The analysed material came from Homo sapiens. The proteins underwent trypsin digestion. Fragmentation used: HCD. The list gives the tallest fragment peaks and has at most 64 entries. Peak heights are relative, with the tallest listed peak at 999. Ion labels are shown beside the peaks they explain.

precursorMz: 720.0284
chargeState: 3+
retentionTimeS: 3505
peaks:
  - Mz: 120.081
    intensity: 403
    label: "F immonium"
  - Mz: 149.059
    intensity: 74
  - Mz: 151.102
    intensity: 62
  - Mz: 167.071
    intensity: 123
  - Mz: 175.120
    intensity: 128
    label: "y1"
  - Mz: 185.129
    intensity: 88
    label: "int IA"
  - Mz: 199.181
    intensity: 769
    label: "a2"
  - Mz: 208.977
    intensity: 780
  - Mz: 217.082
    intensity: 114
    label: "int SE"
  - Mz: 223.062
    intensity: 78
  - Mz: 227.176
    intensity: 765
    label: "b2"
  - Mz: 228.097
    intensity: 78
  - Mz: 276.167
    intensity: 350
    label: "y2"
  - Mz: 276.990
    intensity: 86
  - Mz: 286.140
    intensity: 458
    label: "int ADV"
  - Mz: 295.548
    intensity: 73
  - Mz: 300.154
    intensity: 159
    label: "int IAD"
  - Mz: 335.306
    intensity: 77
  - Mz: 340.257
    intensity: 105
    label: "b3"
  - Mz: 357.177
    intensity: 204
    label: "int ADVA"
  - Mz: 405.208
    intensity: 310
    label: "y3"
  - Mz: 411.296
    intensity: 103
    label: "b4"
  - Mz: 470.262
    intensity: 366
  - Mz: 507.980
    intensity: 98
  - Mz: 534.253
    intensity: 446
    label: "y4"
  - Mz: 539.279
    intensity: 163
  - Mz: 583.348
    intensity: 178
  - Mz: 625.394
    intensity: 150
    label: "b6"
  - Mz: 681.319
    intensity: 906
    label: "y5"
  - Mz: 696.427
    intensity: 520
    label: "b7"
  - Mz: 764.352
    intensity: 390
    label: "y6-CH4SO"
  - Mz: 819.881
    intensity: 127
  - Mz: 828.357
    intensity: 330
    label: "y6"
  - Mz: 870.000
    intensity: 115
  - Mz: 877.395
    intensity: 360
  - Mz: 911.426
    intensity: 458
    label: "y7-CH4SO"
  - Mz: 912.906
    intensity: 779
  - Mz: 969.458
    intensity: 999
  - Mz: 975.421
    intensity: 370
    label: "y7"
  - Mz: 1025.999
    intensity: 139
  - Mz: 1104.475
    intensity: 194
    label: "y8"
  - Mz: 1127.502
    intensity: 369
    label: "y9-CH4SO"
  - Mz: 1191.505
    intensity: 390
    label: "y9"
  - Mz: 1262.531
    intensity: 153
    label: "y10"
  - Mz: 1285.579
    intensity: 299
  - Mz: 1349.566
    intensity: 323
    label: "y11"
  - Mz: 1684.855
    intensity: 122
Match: LLIADVAISASEFM[Oxidation]FEETR
Reliability: near certain, 99%
Close rivals: none close
Chemical formula: C96H152N22O32S | Calculated mass: 2157.0664 Da | Precursor error: -1.4 ppm | Backbone bonds with an ion: 16 of 18 | Organism: Homo sapiens | Neutral mass: 2157.063 Da